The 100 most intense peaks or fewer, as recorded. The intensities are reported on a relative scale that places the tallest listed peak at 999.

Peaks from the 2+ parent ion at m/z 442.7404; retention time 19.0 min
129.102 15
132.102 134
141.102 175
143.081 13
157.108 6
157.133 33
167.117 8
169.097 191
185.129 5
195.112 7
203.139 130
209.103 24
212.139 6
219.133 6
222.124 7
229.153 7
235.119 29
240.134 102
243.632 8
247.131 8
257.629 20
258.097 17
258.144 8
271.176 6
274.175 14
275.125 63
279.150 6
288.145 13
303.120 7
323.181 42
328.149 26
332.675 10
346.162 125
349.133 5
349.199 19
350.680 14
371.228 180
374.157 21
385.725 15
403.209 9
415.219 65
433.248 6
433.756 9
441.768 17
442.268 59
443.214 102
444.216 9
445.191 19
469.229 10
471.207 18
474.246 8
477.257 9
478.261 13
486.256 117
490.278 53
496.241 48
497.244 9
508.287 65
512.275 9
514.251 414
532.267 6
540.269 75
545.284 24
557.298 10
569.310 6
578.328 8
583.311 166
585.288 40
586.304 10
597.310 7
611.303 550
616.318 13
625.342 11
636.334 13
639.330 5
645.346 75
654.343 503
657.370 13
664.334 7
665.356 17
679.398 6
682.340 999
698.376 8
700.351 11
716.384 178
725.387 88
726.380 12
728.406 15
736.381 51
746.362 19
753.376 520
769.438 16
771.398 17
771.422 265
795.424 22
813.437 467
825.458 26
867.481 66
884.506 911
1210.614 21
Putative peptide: APAHHPAAI [secure]
Modifications: none | Monoisotopic mass: 883.4664 Da | Intensity explained: 71% | Cleavages seen: 8 of 8 | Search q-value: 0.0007 | Species: Homo sapiens | Order not fixed by the main ion series: none
Fragment annotation:
m/z 132.102: y1
m/z 203.139: y2
m/z 274.175: y3
m/z 371.228: y4
m/z 508.287: y5
m/z 645.346: y6
m/z 716.384: y7
m/z 813.437: y8
m/z 169.097: b2
m/z 240.134: b3
m/z 514.251: b5
m/z 257.629: b5++
m/z 611.303: b6
m/z 682.340: b7
m/z 753.376: b8
m/z 185.129: y2-H2O
m/z 222.124: b3-H2O
m/z 496.241: b5-H2O
m/z 664.334: b7-H2O
m/z 141.102: a2
m/z 212.139: a3
m/z 486.256: a5
m/z 583.311: a6
m/z 654.343: a7
m/z 725.387: a8
m/z 143.081: int. AA
m/z 209.103: int. AH
m/z 235.119: int. HP
m/z 247.131: int. HH-CO
m/z 275.125: int. HH
m/z 346.162: int. AHH
m/z 443.214: int. PAHH
m/z 540.269: int. PAHHP
m/z 444.216: int. PAHH isotope
m/z 497.244: b5-H2O isotope

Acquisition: Organism: Homo sapiens. Sample conditions: strain: C1R.B*07:02; material: B-lymphoblastoid cells; genotype: transfected with HLA-B*07:02; treatment: uninfected; extract: HLA class I peptides immunopurified with W6/32 antibody; fraction: pool 7. Peptides analyzed as is, no protease digest. Acquisition instrument: Q Exactive.